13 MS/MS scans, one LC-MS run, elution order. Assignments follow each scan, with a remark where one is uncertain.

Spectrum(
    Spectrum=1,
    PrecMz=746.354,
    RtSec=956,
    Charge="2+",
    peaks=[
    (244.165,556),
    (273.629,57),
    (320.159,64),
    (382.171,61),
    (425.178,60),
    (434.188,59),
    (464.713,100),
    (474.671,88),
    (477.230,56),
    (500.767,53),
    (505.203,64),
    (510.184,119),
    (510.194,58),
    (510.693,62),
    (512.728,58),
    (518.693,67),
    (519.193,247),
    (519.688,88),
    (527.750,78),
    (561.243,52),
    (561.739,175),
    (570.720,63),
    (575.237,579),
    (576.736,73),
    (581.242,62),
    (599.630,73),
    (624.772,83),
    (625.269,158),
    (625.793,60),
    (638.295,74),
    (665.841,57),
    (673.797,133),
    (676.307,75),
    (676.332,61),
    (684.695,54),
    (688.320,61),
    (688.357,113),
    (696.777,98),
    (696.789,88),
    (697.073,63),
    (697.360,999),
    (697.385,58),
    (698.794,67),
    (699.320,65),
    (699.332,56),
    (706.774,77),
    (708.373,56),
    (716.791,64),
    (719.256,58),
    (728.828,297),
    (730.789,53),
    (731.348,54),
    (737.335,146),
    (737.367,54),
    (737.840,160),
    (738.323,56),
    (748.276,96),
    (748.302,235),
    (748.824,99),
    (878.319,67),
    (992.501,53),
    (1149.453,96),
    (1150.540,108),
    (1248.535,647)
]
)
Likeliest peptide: HRNS[+79.9663]SSESAIVPK
Probability: 45%
Runners-up: HRNSS[+79.9663]SESAIVPK (prob. 30%); HRNSSS[+79.9663]ESAIVPK (prob. 20%)
Same sequence; the site is what is uncertain.
From protein: Intermembrane lipid transfer protein VPS13D (VPS13D, Q5THJ4) | Location: 2431-2443 | Observed mass: 1490.693 Da
Peaks accounted for under the best match: 244.165 y(2), 434.188 b(8)-H3PO4(2+), 477.230 b(4)-H3PO4, 510.184 b(9)-NH3(2+), 518.693 b(9)(2+), 575.237 b(10)(2+), 624.772 b(11)(2+), 697.360 precursor-H3PO4(2+), 737.840 precursor-NH3(2+), 878.319 b(7), 1248.535 b(11)

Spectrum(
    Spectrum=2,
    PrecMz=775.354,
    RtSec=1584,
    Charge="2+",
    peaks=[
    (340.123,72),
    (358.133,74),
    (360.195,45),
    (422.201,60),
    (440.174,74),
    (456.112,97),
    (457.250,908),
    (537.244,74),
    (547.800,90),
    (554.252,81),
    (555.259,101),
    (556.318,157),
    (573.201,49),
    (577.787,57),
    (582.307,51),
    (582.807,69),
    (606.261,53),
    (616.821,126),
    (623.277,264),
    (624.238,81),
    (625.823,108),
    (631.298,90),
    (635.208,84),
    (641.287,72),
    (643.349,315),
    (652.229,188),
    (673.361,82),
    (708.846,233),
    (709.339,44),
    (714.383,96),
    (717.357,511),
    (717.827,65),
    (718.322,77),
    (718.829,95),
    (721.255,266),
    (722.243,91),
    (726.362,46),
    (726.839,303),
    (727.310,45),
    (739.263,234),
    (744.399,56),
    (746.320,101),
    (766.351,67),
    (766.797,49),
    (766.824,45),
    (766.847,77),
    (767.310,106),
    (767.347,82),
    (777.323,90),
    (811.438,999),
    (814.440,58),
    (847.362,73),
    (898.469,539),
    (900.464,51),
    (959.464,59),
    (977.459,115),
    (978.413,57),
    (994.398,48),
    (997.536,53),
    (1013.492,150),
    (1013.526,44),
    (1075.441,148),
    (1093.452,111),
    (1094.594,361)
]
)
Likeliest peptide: NSSS[+79.9663]PVSPASVPGQR
Probability: 95%
Modifications: phosphorylation on S4 | Explained intensity: 64% | Cleavages seen: 11 of 14 | From protein: Probable E3 ubiquitin-protein ligase IRF2BPL (IRF2BPL, Q9H1B7) | Location: 656-670 | Observed mass: 1548.693 Da
Peaks accounted for: 358.133 b(4)-H3PO4, 360.195 y(3), 456.112 b(4), 457.250 y(4), 547.800 y(11)(2+), 554.252 b(6)-H3PO4, 556.318 y(5), 582.307 y(12)-H3PO4(2+), 582.807 y(12)-H3PO4(2+) iso1, 624.238 a(6), 625.823 y(13)-H3PO4(2+), 631.298 y(12)(2+), 635.208 b(6)-NH3, 641.287 b(7)-H3PO4, 643.349 y(6), 652.229 b(6), 714.383 y(7), 718.322 y(14)(2+), 718.829 y(14)(2+) iso1, 721.255 b(7)-H2O, 722.243 b(7)-NH3, 726.362 precursor-H3PO4(2+), 739.263 b(7), 766.351 precursor-H2O(2+), 766.847 precursor-NH3(2+), 767.347 precursor-NH3(2+) iso1, 811.438 y(8), 898.469 y(9), 997.536 y(10), 1075.441 b(11)-H2O, 1093.452 b(11), 1094.594 y(11)

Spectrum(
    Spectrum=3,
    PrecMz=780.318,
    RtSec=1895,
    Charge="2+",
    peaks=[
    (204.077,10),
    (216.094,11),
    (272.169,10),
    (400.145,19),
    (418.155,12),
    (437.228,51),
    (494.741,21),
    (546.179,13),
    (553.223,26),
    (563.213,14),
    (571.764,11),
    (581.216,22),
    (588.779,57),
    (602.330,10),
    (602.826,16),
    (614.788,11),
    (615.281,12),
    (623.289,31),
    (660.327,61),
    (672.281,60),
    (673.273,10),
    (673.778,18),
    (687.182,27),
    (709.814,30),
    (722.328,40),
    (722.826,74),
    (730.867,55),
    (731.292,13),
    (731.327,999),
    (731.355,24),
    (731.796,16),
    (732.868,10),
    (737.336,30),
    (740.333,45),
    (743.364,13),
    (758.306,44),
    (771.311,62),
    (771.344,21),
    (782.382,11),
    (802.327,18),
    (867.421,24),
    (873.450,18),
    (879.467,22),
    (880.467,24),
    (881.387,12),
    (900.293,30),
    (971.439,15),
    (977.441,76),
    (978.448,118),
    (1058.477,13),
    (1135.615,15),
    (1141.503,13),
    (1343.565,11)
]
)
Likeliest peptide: TDS[+79.9663]TSDGRPAWMR
Probability: 90%
Modifications: phosphorylation on S3 | Explained intensity: 59% | Cleavages seen: 5 of 12 | From protein: Cytoplasmic dynein 1 heavy chain 1 (DYNC1H1, Q14204) | Location: 4366-4378 | Observed mass: 1558.621 Da
Peaks accounted for: 437.228 y(7)(2+), 494.741 y(8)(2+), 588.779 y(10)(2+), 623.289 y(11)-H3PO4(2+), 660.327 y(5), 672.281 y(11)(2+), 687.182 b(6), 731.327 precursor-H3PO4(2+), 771.311 precursor-H2O(2+), 802.327 b(8)-H3PO4, 873.450 y(7), 971.439 y(8)-NH3, 1058.477 y(9)-NH3, 1343.565 y(11)

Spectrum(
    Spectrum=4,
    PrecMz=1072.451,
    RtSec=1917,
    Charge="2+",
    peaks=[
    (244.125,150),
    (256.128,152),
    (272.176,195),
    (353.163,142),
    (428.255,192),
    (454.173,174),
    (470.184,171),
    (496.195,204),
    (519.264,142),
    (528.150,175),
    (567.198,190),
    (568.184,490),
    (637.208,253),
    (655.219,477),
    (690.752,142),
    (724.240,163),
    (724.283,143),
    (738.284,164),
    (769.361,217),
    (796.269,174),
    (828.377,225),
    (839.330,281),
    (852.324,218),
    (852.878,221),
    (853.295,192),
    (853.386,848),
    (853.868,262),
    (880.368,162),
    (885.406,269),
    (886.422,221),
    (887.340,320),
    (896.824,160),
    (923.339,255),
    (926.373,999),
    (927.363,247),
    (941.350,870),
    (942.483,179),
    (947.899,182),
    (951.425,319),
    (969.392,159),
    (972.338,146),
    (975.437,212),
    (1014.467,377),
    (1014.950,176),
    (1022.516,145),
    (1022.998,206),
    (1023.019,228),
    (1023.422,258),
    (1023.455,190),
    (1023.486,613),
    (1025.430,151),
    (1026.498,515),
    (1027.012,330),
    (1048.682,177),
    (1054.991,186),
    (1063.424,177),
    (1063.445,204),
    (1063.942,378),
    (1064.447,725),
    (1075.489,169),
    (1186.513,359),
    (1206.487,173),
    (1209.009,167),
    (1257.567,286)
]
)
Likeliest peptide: QPEDDSSQAFISTQNGS[+79.9663]PR
Probability: 90%
Modifications: phosphorylation on S17 | Explained intensity: 38% | Cleavages seen: 8 of 18 | From protein: Membrane-associated guanylate kinase, WW and PDZ domain-containing protein 3 (MAGI3, Q5TCQ9) | Location: 816-834 | Observed mass: 2142.887 Da
Peaks accounted for: 272.176 y(2), 470.184 b(4), 496.195 y(4), 567.198 b(5)-H2O, 568.184 b(5)-NH3, 655.219 b(6)-NH3, 738.284 y(6), 839.330 y(7), 887.340 b(8), 926.373 y(8), 941.350 b(9)-NH3, 1023.455 precursor-H3PO4(2+), 1063.445 precursor-H2O(2+), 1063.942 precursor-NH3(2+), 1064.447 precursor-NH3(2+) iso1, 1186.513 y(10), 1257.567 y(11)

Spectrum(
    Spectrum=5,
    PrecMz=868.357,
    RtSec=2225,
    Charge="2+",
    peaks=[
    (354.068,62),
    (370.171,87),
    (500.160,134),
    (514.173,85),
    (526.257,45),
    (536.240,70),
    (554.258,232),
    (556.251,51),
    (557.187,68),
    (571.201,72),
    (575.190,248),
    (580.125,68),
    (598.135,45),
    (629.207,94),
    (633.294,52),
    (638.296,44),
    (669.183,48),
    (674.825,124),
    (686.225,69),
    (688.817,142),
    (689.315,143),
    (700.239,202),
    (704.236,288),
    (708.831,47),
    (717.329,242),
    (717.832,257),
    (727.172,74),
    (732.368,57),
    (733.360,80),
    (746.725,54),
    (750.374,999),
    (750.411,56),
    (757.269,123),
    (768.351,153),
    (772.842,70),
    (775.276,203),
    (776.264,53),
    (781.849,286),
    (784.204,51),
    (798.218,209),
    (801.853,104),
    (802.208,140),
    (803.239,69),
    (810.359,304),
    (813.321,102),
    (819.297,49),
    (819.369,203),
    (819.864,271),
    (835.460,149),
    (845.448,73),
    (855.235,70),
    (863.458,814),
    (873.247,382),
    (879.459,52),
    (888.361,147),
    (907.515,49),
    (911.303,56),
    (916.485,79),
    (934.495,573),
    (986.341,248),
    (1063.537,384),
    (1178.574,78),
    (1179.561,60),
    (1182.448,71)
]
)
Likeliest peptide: SPQGPSPVLAEDS[+79.9663]EGEG
Probability: 90%
Modifications: phosphorylation on S13 | Explained intensity: 61% | Cleavages seen: 7 of 16 | From protein: Cell cycle checkpoint control protein RAD9A (RAD9A, Q99638) | Location: 375-391 | Observed mass: 1734.699 Da
Peaks accounted for: 354.068 internal S[+79.9663]EG, 370.171 b(4), 526.257 a(6), 536.240 b(6)-H2O, 554.258 b(6), 575.190 y(6)-H3PO4, 633.294 b(7)-H2O, 704.236 y(7)-H3PO4, 732.368 b(8)-H2O, 750.374 b(8), 775.276 y(8)-H3PO4, 784.204 y(7)-H2O, 802.208 y(7), 819.369 precursor-H3PO4(2+), 819.864 precursor-H3PO4(2+) iso1, 835.460 a(9), 845.448 b(9)-H2O, 855.235 y(8)-H2O, 863.458 b(9), 873.247 y(8), 888.361 y(9)-H3PO4, 916.485 b(10)-H2O, 934.495 b(10), 986.341 y(9), 1063.537 b(11), 1178.574 b(12), 1182.448 y(11)

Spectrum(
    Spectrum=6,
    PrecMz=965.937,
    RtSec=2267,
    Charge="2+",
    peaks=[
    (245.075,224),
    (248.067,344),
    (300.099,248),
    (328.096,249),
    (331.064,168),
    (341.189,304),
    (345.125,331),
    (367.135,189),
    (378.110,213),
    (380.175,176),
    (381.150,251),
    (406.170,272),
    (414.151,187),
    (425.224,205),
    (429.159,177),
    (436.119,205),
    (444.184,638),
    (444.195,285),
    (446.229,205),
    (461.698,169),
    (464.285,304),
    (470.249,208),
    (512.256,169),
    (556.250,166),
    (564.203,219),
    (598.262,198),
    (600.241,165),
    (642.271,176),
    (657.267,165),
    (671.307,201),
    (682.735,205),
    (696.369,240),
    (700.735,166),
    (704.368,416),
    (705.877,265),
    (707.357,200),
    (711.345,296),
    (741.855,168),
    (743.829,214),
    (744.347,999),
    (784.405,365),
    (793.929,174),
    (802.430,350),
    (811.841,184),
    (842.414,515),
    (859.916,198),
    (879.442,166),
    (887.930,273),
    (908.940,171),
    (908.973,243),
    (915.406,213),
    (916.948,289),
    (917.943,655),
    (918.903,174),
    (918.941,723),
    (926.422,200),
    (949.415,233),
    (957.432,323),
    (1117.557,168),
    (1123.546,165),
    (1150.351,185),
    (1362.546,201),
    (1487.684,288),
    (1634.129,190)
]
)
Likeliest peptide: C[+57.0215]SPVPGLSSSPSGS[+79.9663]PLHGK
Probability: 35%
Runners-up: C[+57.0215]SPVPGLSSS[+79.9663]PSGSPLHGK (prob. 20%); C[+57.0215]SPVPGLSSSPS[+79.9663]GSPLHGK (prob. 15%); C[+57.0215]SPVPGLSS[+79.9663]SPSGSPLHGK (prob. 10%); another sequence or form (prob. 20%)
Same sequence; the site is what is uncertain.
Observed mass: 1929.859 Da
Peaks accounted for under the best match: 248.067 b(2), 341.189 y(3), 345.125 b(3), 444.195 b(4), 464.285 internal PVPGL, 598.262 b(6), 711.345 b(7), 744.347 y(15)(2+), 842.414 y(17)(2+), 916.948 precursor-H3PO4(2+), 957.432 precursor-NH3(2+), 1362.546 b(14)-H2O, 1487.684 y(15)

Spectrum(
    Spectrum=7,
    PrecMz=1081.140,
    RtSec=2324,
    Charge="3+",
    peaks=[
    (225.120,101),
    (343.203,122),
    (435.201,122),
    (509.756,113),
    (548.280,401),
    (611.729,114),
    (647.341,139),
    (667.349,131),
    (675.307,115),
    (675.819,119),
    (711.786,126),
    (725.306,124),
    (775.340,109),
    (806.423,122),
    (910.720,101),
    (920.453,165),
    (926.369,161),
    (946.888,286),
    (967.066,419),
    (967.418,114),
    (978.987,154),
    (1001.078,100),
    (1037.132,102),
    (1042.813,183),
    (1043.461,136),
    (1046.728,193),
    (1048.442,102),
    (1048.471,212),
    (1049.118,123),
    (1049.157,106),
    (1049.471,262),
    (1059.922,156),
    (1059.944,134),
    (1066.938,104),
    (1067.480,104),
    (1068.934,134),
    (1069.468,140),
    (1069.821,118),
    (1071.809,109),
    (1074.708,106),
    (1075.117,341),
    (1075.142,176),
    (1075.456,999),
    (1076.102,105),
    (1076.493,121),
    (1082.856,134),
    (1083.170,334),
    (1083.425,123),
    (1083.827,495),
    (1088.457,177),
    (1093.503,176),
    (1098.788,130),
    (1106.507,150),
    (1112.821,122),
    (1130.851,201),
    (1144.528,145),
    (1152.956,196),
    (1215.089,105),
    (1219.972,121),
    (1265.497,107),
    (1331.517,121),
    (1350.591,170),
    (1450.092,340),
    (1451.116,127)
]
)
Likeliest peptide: QLTPPEGSSKS[+79.9663]EQDQAENEGEDSAVLMER
Probability: 30%
Runners-up: QLTPPEGS[+79.9663]SKSEQDQAENEGEDSAVLMER (prob. 25%); QLTPPEGSS[+79.9663]KSEQDQAENEGEDSAVLMER (prob. 20%); QLT[+79.9663]PPEGSSKSEQDQAENEGEDSAVLMER (prob. 10%)
Same sequence; the site is what is uncertain.
Observed mass: 3240.398 Da
Peaks accounted for under the best match: 225.120 b(2)-NH3, 343.203 b(3), 435.201 y(3), 548.280 y(4), 647.341 y(5), 675.307 y(12)(2+), 725.306 b(13)(2+), 775.340 y(14)(2+), 920.453 y(8), 946.888 b(17)(2+), 967.066 y(26)(3+), 1048.471 precursor-H3PO4(3+), 1049.471 y(9), 1059.922 b(19)-NH3(2+), 1059.944 y(19)-H3PO4(2+), 1075.142 precursor-H2O(3+), 1075.456 precursor-NH3(3+), 1088.457 b(20)-NH3(2+), 1106.507 y(10), 1152.956 b(21)-NH3(2+), 1450.092 y(26)(2+)

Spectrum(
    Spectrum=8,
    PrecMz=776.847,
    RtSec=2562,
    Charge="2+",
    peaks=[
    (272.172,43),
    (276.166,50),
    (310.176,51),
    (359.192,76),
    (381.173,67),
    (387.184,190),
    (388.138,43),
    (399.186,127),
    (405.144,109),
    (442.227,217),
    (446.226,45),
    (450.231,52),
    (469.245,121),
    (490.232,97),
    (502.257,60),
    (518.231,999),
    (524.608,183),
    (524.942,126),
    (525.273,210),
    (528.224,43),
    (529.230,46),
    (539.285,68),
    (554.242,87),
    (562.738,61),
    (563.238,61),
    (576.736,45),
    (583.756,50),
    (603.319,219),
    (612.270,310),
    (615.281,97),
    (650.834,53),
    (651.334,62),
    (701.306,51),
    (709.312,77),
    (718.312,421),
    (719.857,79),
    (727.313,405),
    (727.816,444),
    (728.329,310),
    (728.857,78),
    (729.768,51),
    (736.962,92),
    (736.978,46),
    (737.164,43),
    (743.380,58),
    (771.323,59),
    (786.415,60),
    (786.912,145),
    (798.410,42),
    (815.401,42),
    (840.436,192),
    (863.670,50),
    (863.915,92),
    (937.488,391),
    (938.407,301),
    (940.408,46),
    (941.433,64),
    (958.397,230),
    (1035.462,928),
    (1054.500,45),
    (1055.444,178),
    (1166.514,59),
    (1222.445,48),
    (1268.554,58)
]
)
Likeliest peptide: LSGEMPPAS[+79.9663]PSFPR
Probability: 90%
Modifications: phosphorylation on S9 | Explained intensity: 42% | Cleavages seen: 5 of 13 | From protein: Lethal(3)malignant brain tumor-like protein 3 (L3MBTL3, Q96JM7) | Location: 600-613 | Observed mass: 1551.679 Da
Peaks accounted for: 272.172 y(2), 359.192 a(4), 387.184 b(4), 405.144 internal SGEM, 469.245 y(9)-H3PO4(2+), 490.232 a(5), 518.231 b(5), 583.756 y(10)(2+), 603.319 y(5), 615.281 b(6), 743.380 y(7)-H3PO4, 840.436 y(8)-H3PO4, 937.488 y(9)-H3PO4, 938.407 y(8), 1035.462 y(9), 1166.514 y(10)

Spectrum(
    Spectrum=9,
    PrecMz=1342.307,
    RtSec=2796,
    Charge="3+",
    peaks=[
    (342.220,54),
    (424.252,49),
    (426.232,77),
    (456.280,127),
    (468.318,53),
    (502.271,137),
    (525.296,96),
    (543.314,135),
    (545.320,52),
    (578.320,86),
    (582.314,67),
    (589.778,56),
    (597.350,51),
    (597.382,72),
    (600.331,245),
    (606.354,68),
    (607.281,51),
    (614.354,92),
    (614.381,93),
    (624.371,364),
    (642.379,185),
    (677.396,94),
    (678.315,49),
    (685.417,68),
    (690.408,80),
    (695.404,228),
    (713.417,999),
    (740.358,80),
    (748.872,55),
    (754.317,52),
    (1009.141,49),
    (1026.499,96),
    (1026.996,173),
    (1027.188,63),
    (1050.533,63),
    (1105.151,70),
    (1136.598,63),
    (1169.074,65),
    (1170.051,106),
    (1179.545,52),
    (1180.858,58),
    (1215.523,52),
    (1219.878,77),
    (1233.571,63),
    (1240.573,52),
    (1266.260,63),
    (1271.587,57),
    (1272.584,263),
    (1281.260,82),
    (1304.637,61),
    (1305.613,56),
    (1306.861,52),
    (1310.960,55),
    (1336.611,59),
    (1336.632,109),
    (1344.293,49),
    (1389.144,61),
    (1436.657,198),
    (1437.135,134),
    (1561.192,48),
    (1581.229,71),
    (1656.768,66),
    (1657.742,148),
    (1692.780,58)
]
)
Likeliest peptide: IVVGSSVAPGNTAPS[+79.9663]PSSPTSPTSDATTSLEMNNPHAIPR
Probability: 50%
Runners-up: IVVGSSVAPGNTAPSPSS[+79.9663]PTSPTSDATTSLEMNNPHAIPR (prob. 25%); IVVGSSVAPGNTAPSPS[+79.9663]SPTSPTSDATTSLEMNNPHAIPR (prob. 5%); IVVGSSVAPGNTAPSPSSPTS[+79.9663]PTSDATTSLEMNNPHAIPR (prob. 5%)
Same sequence; the site is what is uncertain.
From protein: Protein numb homolog (NUMB, P49757) | Location: 224-263 | Observed mass: 4023.899 Da
Peaks accounted for under the best match: 456.280 b(5), 525.296 b(6)-H2O, 543.314 b(6), 624.371 b(7)-H2O, 642.379 b(7), 690.408 y(6), 695.404 b(8)-H2O, 713.417 b(8), 740.358 y(13)(2+), 1026.499 y(19)(2+), 1026.996 y(19)(2+) iso1, 1136.598 b(13)-NH3, 1169.074 y(22)(2+), 1271.587 y(38)(3+), 1304.637 y(25)(2+), 1336.632 precursor-NH3(3+), 1436.657 y(27)(2+), 1656.768 y(32)(2+), 1692.780 y(34)-H3PO4(2+)

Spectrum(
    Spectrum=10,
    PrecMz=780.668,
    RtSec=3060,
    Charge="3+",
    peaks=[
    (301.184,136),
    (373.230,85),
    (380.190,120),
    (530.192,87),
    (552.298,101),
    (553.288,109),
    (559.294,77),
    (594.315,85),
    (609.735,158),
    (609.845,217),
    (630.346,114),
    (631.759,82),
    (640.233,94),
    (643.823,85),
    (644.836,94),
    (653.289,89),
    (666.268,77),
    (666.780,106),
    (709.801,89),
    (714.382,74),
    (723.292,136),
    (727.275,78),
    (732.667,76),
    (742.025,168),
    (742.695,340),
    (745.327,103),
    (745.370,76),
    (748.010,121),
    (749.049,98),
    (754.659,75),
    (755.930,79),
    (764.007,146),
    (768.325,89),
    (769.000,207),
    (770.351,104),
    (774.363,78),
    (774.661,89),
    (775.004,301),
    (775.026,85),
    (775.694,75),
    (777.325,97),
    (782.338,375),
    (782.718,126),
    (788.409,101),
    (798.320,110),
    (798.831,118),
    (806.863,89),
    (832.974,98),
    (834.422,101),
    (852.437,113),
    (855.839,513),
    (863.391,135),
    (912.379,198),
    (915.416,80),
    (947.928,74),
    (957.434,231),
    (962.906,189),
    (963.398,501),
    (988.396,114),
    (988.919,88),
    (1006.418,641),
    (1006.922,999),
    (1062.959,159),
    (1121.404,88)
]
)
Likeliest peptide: AGSISTLDSLDFARYS[+79.9663]DDGNR
Probability: 85%
Runners-up: another sequence or form (prob. 15%)
Modifications: phosphorylation on S16 | Explained intensity: 40% | Cleavages seen: 6 of 20 | From protein: RAB11-binding protein RELCH (RELCH, Q9P260) | Location: 178-198 | Observed mass: 2338.982 Da
Peaks accounted for: 630.346 b(7), 745.370 b(8), 748.010 precursor-H3PO4(3+), 774.661 precursor-H2O(3+), 775.004 precursor-NH3(3+), 798.320 y(13)(2+), 855.839 y(14)(2+), 863.391 y(15)-H3PO4(2+), 912.379 y(15)(2+), 957.434 y(17)-H3PO4(2+), 962.906 y(16)(2+), 988.919 b(18)-H2O(2+), 1006.418 y(17)(2+), 1006.922 y(17)(2+) iso1, 1062.959 y(18)(2+)

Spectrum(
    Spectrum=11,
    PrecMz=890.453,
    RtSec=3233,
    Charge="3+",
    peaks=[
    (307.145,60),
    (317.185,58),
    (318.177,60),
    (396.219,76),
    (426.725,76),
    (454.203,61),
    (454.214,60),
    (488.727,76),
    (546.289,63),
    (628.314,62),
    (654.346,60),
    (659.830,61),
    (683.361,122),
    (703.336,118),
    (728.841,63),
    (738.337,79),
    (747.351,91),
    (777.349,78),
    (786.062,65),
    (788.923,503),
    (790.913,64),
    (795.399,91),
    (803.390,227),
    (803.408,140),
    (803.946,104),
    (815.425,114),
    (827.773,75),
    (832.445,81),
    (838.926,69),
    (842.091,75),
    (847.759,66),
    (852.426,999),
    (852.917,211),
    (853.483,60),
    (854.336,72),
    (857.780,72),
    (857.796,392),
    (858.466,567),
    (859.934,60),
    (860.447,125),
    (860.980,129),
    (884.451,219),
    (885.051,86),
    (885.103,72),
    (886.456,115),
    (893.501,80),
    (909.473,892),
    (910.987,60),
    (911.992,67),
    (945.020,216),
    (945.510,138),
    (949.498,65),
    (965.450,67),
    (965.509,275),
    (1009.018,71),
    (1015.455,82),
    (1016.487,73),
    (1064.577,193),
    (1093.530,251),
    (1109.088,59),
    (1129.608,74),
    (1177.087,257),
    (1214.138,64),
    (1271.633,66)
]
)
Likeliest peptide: STKPSLS[+79.9663]PSKPQSSLVIPTSLFC[+57.0215]K
Probability: 60%
Runners-up: STKPS[+79.9663]LSPSKPQSSLVIPTSLFC[+57.0215]K (prob. 25%); another sequence or form (prob. 15%)
Same sequence; the site is what is uncertain.
From protein: Guanylate cyclase soluble subunit alpha-1 (GUCY1A1, Q02108) | Location: 261-284 | Observed mass: 2668.337 Da
Peaks accounted for under the best match: 307.145 y(2), 317.185 b(3), 396.219 b(4)-H2O, 426.725 y(7)(2+), 454.214 y(3), 546.289 internal PTSLF, 654.346 b(13)-H3PO4(2+), 659.830 b(12)(2+), 683.361 b(7)-H3PO4, 703.336 b(13)(2+), 738.337 y(6)-NH3, 788.923 y(14)(2+), 803.390 b(15)(2+), 803.946 b(16)-H3PO4(2+), 852.426 y(7), 852.917 b(16)(2+), 857.796 precursor-H3PO4(3+), 884.451 precursor-H2O(3+), 909.473 b(17)(2+), 945.020 y(17)(2+), 949.498 b(18)-NH3(2+), 965.450 b(9), 965.509 y(8), 1064.577 y(9), 1093.530 b(10), 1177.087 y(21)(2+)

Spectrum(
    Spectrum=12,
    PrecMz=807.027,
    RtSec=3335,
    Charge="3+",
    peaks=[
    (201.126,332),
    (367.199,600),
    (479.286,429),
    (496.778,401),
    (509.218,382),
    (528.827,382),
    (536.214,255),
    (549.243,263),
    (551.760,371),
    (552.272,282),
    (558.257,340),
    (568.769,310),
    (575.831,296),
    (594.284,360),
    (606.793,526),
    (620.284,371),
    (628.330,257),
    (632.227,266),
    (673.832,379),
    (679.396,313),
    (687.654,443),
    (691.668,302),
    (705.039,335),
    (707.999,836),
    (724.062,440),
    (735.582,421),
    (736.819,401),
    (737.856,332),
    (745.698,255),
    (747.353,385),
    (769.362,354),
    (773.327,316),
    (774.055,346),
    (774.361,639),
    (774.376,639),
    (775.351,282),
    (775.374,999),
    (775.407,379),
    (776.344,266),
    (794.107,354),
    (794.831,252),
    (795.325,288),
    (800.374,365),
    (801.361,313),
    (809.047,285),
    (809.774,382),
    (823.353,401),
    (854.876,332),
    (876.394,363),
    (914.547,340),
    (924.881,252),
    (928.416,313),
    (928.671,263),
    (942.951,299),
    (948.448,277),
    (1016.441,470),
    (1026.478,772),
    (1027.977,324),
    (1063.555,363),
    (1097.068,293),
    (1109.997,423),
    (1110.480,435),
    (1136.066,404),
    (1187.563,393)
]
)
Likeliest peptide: SLS[+79.9663]PVFNHTM[+15.9949]VYDGFGPADLR
Probability: 75%
Runners-up: S[+79.9663]LSPVFNHTM[+15.9949]VYDGFGPADLR (prob. 15%)
Same sequence; the site is what is uncertain.
From protein: Synaptotagmin-like protein 1 (SYTL1, Q8IYJ3) | Location: 468-488 | Observed mass: 2418.059 Da
Peaks accounted for under the best match: 201.126 b(2), 367.199 b(4)-H3PO4, 628.330 y(6), 736.819 b(12)(2+), 774.376 precursor-H3PO4(3+), 775.407 y(7), 801.361 precursor-NH3(3+), 854.876 y(15)(2+), 924.881 b(16)(2+), 928.416 y(16)(2+), 1026.478 y(18)(2+), 1109.997 y(19)(2+)

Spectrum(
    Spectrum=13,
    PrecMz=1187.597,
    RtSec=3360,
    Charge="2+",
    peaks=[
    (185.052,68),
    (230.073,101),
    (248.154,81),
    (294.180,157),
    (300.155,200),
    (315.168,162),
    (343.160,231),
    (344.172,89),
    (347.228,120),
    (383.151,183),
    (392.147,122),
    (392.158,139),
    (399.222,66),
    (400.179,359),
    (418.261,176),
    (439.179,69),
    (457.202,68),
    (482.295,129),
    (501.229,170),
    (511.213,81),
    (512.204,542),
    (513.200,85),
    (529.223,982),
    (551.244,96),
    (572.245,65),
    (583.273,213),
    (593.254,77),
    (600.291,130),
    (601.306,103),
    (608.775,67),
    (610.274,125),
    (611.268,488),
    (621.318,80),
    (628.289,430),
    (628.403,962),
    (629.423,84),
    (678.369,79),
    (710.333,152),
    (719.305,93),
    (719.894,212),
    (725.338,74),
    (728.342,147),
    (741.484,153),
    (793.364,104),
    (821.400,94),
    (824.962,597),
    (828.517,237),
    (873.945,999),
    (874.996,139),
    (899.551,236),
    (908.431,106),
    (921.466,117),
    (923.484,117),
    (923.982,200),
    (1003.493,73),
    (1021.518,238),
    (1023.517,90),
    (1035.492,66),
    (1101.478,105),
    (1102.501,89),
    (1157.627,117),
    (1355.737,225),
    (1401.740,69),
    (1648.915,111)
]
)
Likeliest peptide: DNLGEVPLT[+79.9663]PTEEASLPLAVTK
Probability: 99%
Modifications: phosphorylation on T9 | Explained intensity: 74% | Cleavages seen: 13 of 21 | From protein: Neurobeachin-like protein 2 (NBEAL2, Q6ZNJ1) | Location: 1859-1880 | Observed mass: 2373.179 Da
Peaks accounted for: 300.155 internal LGE, 315.168 a(3), 343.160 b(3), 347.228 y(3), 383.151 b(4)-NH3, 392.158 internal PLT[+79.9663], 399.222 internal LGEV, 400.179 b(4), 418.261 y(4), 482.295 internal PLAVT, 501.229 a(5), 511.213 b(5)-H2O, 512.204 b(5)-NH3, 529.223 b(5), 610.274 b(6)-H2O, 611.268 b(6)-NH3, 628.289 b(6), 628.403 y(6), 678.369 y(13)(2+), 719.894 y(14)-H3PO4(2+), 725.338 b(7), 741.484 y(7), 821.400 b(8)-NH3, 824.962 y(16)-H3PO4(2+), 828.517 y(8), 873.945 y(16)(2+), 899.551 y(9), 921.466 b(9)-H3PO4, 923.484 y(17)(2+), 923.982 y(17)(2+) iso1, 1157.627 y(11), 1355.737 y(13), 1648.915 y(16)-H3PO4

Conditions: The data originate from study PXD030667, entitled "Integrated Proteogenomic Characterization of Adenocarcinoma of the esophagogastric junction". Biological source: Homo sapiens. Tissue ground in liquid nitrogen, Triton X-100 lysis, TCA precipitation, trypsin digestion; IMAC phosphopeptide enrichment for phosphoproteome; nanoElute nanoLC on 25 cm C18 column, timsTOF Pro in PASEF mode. The protein sample was treated with trypsin for digestion.